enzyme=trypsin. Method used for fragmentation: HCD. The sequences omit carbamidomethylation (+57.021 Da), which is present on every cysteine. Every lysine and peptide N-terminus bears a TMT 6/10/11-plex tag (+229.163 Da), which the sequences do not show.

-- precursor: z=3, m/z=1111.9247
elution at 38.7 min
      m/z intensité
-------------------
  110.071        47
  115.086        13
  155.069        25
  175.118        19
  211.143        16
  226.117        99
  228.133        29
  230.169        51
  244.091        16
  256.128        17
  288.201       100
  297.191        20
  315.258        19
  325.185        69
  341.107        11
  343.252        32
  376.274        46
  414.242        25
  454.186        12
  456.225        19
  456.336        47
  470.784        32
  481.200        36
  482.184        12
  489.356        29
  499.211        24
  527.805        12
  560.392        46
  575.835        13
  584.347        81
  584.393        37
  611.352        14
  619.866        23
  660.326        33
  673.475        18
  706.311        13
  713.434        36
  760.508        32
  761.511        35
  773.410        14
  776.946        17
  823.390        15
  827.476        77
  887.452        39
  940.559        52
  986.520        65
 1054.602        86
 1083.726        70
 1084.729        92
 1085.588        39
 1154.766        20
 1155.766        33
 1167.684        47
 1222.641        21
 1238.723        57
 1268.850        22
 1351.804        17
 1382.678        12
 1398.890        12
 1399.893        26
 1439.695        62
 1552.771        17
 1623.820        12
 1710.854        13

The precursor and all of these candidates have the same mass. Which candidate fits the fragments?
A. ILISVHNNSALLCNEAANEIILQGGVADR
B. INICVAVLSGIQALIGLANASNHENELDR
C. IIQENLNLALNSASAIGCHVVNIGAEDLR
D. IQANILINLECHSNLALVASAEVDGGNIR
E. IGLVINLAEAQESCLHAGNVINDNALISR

C = IIQENLNLALNSASAIGCHVVNIGAEDLR. Matched fragment ions of the b and y series: 3 for A, 2 for B, 23 for C, 4 for D and 3 for E.

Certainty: 99%
Explained peaks:
y1 175.118
y2 288.201
y6 660.326
y7 773.410
y8 887.452
y9 986.520
y10 1085.588
y11 1222.641
y12 1382.678
y13 1439.695
y14 1552.771
y15 1623.820
y16 1710.854
b1 343.252
b2 456.336
b3 584.393
b4 713.434
b5 827.476
b6 940.559
b7 1054.602
b8 1167.684
b9 1238.723
b10 1351.804
a1 315.258
internal NL 228.133
internal EN 244.091
internal GCHV 454.186
immonium H 110.071
intact tag 230.169